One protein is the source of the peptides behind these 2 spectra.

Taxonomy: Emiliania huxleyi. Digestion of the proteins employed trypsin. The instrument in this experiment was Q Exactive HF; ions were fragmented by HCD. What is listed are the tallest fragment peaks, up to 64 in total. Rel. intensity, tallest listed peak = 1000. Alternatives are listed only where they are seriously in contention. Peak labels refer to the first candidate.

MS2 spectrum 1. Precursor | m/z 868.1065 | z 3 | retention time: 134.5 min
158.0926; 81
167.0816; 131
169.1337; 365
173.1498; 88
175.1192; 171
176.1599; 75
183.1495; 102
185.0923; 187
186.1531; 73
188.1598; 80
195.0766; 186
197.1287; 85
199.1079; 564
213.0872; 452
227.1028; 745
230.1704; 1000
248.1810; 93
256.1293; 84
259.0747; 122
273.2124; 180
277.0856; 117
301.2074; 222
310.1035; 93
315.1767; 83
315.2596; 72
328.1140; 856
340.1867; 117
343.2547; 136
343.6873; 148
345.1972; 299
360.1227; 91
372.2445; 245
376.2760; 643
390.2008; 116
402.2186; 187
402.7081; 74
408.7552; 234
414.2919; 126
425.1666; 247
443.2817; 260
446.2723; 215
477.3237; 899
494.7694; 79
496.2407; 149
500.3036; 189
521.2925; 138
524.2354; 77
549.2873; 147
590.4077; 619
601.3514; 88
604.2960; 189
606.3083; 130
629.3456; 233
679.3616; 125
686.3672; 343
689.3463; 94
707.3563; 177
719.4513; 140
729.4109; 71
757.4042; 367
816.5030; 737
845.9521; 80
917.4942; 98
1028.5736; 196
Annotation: 230.1704 whole tag, 273.2124 a1, 301.2074 b1, 328.1140 internal PDD, 340.1867 internal PEI, 372.2445 b2, 376.2760 y1, 408.7552 y5 2+, 425.1666 internal PDDP, 443.2817 b3, 477.3237 y2, 500.3036 b4, 524.2354 internal PDDPV, 590.4077 y3, 601.3514 a5, 629.3456 b5, 686.3672 b6, 719.4513 y4, 729.4109 a7, 757.4042 b7, 816.5030 y5
ID: (+229.16)-AAAGEGAM(+15.99)ETEPDDPVPEITK(+229.16)
How sure: 99%

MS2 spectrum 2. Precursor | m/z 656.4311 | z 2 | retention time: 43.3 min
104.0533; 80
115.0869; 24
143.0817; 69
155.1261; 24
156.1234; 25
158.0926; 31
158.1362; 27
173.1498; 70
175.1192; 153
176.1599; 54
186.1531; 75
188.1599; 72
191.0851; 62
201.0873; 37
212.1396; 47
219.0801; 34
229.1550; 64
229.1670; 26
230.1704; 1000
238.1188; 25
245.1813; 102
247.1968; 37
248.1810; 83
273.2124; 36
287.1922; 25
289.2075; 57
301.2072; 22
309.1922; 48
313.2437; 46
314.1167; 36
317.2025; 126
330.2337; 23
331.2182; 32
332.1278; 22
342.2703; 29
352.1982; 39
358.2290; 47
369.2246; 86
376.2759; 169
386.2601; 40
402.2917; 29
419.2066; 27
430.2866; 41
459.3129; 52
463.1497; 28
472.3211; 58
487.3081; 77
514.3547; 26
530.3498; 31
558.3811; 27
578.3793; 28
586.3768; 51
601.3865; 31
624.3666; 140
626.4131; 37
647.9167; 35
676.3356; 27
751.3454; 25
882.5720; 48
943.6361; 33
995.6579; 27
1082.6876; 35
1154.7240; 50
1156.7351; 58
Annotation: 158.0926 y1-NH3, 175.1192 y1, 230.1704 whole tag, 289.2075 a1, 317.2025 b1, 352.1982 y3-NH3, 369.2246 y3, 402.2917 a2, 430.2866 b2, 459.3129 a3, 472.3211 b5 2+, 487.3081 b3, 514.3547 internal GVK(+229.16), 558.3811 a4, 586.3768 b4, 647.9167 precursor-NH3 2+, 882.5720 y6, 943.6361 b5, 995.6579 y7
ID: (+229.16)-SIGVK(+229.16)PPR
How sure: 99%

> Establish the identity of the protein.
Cell division cycle protein 48 (EMIHUDRAFT_439359, R1B302).

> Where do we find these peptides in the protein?
SIGVKPPR (225-232), AAAGEGAMETEPDDPVPEITK (707-727).

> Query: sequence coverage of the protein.
They cover 4% of the protein, 29 of its 800 residues.